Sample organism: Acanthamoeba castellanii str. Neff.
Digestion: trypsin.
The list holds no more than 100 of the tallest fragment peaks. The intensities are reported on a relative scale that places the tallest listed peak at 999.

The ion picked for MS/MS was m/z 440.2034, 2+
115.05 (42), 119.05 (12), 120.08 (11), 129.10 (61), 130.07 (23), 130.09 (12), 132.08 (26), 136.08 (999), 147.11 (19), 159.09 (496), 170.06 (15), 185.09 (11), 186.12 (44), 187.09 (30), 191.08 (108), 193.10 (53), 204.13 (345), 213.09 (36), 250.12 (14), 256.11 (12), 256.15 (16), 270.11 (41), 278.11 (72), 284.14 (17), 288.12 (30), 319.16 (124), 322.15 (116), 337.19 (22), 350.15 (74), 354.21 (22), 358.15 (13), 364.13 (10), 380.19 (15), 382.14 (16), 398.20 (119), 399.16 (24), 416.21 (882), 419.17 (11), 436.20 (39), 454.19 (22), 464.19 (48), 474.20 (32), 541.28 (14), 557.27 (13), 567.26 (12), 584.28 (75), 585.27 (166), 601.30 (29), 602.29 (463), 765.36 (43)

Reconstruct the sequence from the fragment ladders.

Charge 2+ and m/z 440.2034 put the neutral mass of the precursor at 878.392 Da.

y ions read from the C-terminal end; the starting point is water plus a proton (19.018):
y1 147.11: +128.09 = K
y2 204.13: +57.02 = G
y3 319.16: +115.03 = D
y4 416.21: +97.05 = P
y5 602.29: +186.08 = W
y6 765.36: +163.07 = Y
Between the last y ion and the whole peptide (MH+): 114.04 = tentatively N, or G + G

b series, read from the N-terminus, beginning at a proton (1.007):
b? 115.05: +114.04 = tentatively N, or G + G
b? 278.11: +163.06 = Y
b? 464.19: +186.08 = W

Combined: <114.04>YWPDGK. These steps give only the mass of each gap.

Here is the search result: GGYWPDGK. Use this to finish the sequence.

114.04 Da is GG, whose residues add up to 114.043.
Total: 878.392 Da calculated, 878.392 Da from the precursor.

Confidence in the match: 99%
What each peak is:
147.11	y1
204.13	y2
319.16	y3
416.21	y4
602.29	y5
765.36	y6
115.05	b2
278.11	b3
464.19	b4
129.10	y1-H2O
130.09	y1-NH3
186.12	y2-H2O
398.20	y4-H2O
584.28	y5-H2O
585.27	y5-NH3
250.12	a3
436.20	a4
185.09	int PD-CO
213.09	int PD
256.15	int WP-CO
270.11	int PDG
284.14	int WP
322.15	int YW-CO
350.15	int YW
136.08	Imm-Y
159.09	Imm-W